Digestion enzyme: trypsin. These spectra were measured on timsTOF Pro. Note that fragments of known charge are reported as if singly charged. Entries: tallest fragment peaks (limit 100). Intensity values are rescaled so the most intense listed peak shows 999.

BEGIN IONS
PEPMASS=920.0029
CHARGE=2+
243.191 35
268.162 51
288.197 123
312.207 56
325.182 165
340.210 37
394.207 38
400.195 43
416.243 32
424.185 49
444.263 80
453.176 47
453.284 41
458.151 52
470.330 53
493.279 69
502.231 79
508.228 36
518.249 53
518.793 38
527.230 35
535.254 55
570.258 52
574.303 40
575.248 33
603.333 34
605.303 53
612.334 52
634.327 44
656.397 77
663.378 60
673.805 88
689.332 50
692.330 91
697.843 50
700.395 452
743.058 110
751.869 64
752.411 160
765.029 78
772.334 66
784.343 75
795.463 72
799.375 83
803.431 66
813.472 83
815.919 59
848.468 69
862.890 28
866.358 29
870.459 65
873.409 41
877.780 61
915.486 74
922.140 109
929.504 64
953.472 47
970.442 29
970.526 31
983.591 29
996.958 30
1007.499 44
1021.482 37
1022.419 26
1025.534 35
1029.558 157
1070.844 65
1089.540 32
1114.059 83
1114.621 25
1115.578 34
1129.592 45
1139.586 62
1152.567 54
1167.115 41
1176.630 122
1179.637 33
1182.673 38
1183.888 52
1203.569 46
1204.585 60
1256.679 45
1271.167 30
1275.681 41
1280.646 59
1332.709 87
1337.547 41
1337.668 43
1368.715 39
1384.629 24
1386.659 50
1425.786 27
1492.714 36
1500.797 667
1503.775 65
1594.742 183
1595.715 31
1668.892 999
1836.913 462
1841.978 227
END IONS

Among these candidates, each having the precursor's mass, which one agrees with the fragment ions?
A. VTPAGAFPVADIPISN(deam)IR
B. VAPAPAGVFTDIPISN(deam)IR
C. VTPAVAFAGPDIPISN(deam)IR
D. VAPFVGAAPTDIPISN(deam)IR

The answer is B. Matching b and y ions: 3 for A, 11 for B, 3 for C and 6 for D.

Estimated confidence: 0.98
Ions assigned: b3 268.16, y2 288.20, internal-PAGV 325.18, internal-PAPAG 394.21, y5 603.33, b8 663.38, y6 700.40, y7-H2O 795.46, y7 813.47, y17 2+ 870.46, y9 1029.56, b12 1139.59, y10 1176.63, y11 1275.68, y12 1332.71, y14 1500.80, y16 1668.89